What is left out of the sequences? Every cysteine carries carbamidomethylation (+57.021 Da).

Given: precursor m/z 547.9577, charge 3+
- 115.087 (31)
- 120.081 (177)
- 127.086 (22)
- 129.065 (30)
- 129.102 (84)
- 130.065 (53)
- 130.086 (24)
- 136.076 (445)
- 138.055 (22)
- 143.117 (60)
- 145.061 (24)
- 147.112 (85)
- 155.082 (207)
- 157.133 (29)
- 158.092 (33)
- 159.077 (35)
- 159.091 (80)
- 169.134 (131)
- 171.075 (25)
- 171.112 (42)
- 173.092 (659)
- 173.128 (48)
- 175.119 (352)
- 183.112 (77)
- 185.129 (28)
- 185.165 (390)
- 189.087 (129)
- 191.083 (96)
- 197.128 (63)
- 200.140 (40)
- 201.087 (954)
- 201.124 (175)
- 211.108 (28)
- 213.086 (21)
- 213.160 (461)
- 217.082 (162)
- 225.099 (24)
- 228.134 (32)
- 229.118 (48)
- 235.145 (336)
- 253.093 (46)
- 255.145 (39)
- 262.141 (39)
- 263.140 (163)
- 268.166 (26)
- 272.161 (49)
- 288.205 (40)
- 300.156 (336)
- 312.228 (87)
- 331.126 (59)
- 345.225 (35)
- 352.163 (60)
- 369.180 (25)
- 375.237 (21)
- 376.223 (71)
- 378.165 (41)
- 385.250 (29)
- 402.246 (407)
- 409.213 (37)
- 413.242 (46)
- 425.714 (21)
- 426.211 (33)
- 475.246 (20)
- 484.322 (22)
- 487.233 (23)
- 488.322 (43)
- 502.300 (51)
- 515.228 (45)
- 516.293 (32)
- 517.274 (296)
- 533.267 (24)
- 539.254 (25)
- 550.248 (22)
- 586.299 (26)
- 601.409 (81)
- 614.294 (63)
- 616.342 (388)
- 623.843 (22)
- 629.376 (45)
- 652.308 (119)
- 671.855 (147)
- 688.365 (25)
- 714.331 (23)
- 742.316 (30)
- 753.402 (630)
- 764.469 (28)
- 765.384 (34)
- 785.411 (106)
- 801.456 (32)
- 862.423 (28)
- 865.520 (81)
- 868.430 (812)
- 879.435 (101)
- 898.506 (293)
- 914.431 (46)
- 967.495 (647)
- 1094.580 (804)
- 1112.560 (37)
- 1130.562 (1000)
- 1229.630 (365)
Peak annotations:
* 129.07 = internal-GA
* 136.08 = immonium Y
* 143.12 = internal-AV-CO
* 158.09 = y1-NH3
* 171.11 = internal-AV
* 173.09 = a2
* 175.12 = y1
* 185.17 = internal-VL-CO
* 201.09 = b2
* 201.12 = internal-EV-CO
* 211.11 = internal-EV-H2O
* 213.16 = internal-VL
* 225.10 = internal-DH-CO
* 228.13 = internal-GAV
* 229.12 = internal-EV
* 235.15 = internal-VY-CO
* 253.09 = internal-DH
* 263.14 = internal-VY
* 272.16 = a3
* 300.16 = b3
* 312.23 = internal-VLV
* 345.23 = y3
* 352.16 = internal-VDH
* 376.22 = internal-LVY
* 378.17 = internal-YVD
* 402.25 = y4
* 413.24 = b4
* 425.71 = y8-H2O++
* 475.25 = y9-H2O++
* 515.23 = internal-YVDH
* 517.27 = y5
* 616.34 = y6
* 671.86 = y12++
* 753.40 = y7
* 868.43 = y8
* 967.50 = y9
* 1112.56 = y10-H2O
* 1130.56 = y10
* 1229.63 = y11
Putative peptide: AEVLVYVDHVDGAVR (99%)
PTMs: none; Elemental formula: C73H116N20O23; Theoretical neutral mass: 1640.8522 Da; Bonds covered: 12 of 14; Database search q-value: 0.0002; Protein: Acryloyl-CoA reductase electron transfer subunit beta (acrA, A0ABY3ZAH2); Protein positions: 2-16; Neutral mass: 1640.851 Da; Order taken from the database: A1-E2, A13-V14

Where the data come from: Origin (species): Streptomyces rimosus subsp. rimosus. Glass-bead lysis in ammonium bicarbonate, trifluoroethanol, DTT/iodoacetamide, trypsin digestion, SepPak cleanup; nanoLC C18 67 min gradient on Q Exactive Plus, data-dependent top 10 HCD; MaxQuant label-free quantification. Recorded for this sample: material: cells. The protease used was trypsin. The peak lists were processed by MaxQuant, which moves fragments of known charge to their 1+ m/z.